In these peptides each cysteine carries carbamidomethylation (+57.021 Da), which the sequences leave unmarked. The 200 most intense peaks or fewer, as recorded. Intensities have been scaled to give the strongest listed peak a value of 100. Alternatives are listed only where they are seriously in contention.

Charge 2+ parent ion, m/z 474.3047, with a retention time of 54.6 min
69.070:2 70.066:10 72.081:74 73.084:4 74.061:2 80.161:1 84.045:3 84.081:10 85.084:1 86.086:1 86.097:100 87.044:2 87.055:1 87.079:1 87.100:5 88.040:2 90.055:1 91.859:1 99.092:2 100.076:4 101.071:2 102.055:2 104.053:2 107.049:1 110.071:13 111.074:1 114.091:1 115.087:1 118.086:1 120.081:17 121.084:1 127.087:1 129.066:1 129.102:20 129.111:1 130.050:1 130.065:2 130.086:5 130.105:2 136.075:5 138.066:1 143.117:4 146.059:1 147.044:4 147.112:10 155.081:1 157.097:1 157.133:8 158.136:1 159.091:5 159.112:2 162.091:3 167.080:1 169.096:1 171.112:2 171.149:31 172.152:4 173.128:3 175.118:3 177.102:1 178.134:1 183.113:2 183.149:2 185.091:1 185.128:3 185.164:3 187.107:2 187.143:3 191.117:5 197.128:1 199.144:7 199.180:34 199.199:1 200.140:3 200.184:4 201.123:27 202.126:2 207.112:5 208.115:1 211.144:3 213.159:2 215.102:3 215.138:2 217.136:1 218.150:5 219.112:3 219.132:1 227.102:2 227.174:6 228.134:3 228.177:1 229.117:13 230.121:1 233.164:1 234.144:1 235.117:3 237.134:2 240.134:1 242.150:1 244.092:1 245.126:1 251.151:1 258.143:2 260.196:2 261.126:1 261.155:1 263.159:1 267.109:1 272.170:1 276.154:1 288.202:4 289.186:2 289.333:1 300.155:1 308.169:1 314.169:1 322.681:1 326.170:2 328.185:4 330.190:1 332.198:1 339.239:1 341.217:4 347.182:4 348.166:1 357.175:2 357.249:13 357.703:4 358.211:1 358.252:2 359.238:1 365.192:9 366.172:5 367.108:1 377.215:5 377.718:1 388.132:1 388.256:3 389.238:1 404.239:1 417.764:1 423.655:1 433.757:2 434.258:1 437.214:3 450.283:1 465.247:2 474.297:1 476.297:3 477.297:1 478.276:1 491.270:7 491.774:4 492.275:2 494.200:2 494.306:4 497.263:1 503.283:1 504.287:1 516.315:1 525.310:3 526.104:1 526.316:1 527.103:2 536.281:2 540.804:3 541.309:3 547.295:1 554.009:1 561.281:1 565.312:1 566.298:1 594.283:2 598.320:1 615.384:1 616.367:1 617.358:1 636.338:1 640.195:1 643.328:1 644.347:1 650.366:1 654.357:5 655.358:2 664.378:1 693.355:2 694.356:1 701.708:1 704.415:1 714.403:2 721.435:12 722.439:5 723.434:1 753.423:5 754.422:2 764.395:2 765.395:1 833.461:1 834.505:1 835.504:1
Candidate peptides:
#1 LINLHPLK, 99%
PTMs: none
Calculated mass: 946.5964 Da
Precursor mass error: -1.6 ppm
Bonds covered: 7 of 7
Source protein: Protein phosphatase 1 regulatory subunit SDS22 (SDS22, P36047)
Location: 196-203
Species: Saccharomyces cerevisiae
Ion assignments: Imm-P (70.066) | Imm-K-NH3 (84.081) | Imm-K-NH3 isotope (85.084) | Imm-L/I (86.097) | Imm-N (87.055) | Imm-H (110.071) | Imm-H isotope (111.074) | y1-H2O (129.102) | y1-NH3 (130.086) | y1 (147.112) | a2 (199.180) | a2 isotope (200.184) | b2 (227.174) | b2 isotope (228.177) | y2 (260.196) | y3-H2O (339.239) | b3 (341.217) | y3 (357.249) | y3 isotope (358.252) | int(NLH) (365.192) | y7++ (417.764) | y4-H2O (476.297) | y4-H2O isotope (477.297) | int(INLH) (478.276) | y4 (494.306) | y6 (721.435) | y6 isotope (722.439)

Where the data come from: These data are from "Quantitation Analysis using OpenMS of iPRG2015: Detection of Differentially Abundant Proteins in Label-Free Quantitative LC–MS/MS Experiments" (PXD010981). The sample analysed here came from Saccharomyces cerevisiae. Sample conditions: strain: S288c (ATCC 204508); material: tryptic digest of whole cells with spiked-in protein digests; spike-in mixture: sample 1. Cleaved with trypsin. Data were collected with HCD fragmentation on Q Exactive.